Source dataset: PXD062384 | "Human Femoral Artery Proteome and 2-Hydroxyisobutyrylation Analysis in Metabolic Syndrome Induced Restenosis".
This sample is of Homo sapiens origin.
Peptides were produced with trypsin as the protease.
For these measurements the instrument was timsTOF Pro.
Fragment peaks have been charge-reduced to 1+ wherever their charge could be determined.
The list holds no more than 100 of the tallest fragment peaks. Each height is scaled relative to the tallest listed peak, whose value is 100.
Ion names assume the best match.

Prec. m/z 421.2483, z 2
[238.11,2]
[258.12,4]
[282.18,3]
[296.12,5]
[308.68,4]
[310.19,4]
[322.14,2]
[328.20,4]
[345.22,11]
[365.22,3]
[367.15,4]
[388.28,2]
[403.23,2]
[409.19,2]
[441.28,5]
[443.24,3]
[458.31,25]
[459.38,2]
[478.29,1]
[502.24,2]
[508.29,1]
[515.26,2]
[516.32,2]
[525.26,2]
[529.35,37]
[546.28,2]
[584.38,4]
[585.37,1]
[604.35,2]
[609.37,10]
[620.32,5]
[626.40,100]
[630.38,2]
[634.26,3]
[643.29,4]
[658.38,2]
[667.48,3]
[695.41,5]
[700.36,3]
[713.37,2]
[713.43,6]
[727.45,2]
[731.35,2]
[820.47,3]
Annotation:
- 345.22: y3 +GLR
- 458.31: y4 +L
- 529.35: y5 +A
- 626.40: y6 +P
- 713.43: y7 +S
- 328.20: y3-NH3
- 441.28: y4-NH3
- 609.37: y6-NH3
- 695.41: y7-H2O
- 296.12: b3-NH3
- 282.18: int(PAL)
Match: QSPALGLR
Conf.: 99%
Close rivals: none found
Modified residues: none
Explained intensity: 72%
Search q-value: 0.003
Taxon: Homo sapiens
Termini: one end was not made by the enzyme